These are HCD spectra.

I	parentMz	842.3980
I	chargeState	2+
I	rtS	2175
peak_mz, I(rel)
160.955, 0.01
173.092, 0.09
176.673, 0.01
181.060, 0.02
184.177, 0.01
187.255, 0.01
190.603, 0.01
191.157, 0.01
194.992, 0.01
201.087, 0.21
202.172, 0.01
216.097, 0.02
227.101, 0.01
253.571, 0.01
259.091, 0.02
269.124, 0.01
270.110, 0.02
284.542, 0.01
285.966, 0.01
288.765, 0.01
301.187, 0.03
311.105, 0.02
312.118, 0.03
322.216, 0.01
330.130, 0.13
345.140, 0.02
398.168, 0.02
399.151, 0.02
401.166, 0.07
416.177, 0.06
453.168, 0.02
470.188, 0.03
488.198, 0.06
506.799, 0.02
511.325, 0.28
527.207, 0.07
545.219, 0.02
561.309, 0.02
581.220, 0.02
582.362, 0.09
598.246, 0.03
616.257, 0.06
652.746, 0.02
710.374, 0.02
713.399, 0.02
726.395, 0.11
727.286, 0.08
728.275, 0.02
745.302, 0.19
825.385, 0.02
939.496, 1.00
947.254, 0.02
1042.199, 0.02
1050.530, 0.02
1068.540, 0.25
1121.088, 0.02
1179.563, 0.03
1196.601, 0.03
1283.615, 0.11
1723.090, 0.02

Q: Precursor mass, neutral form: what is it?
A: 1682.781 Da; that is (m/z − 1.00728) times 2.

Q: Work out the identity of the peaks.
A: 173.092 a2, 201.087 b2, 216.097 internal SQ, 227.101 internal EP, 259.091 internal EE, 301.187 y3, 312.118 b3-H2O, 330.130 b3, 345.140 internal SQE, 401.166 b4, 416.177 internal EASQ, 470.188 b5-H2O, 488.198 b5, 511.325 y5, 582.362 y6, 598.246 b6-H2O, 616.257 b6, 713.399 y7, 727.286 b7-H2O, 728.275 b7-NH3, 745.302 b7, 939.496 y9, 1050.530 y10-H2O, 1068.540 y10, 1179.563 y11-NH3, 1196.601 y11, 1283.615 y12

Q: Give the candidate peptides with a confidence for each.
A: AEEASQEPEMAPLGPK (0.99)

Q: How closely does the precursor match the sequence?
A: Theoretical m/z = 842.3984, thus error = -0.4 ppm.

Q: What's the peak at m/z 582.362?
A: Ion y6 is the peak at m/z 582.362: the last 6 residues (APLGPK), charge 1+.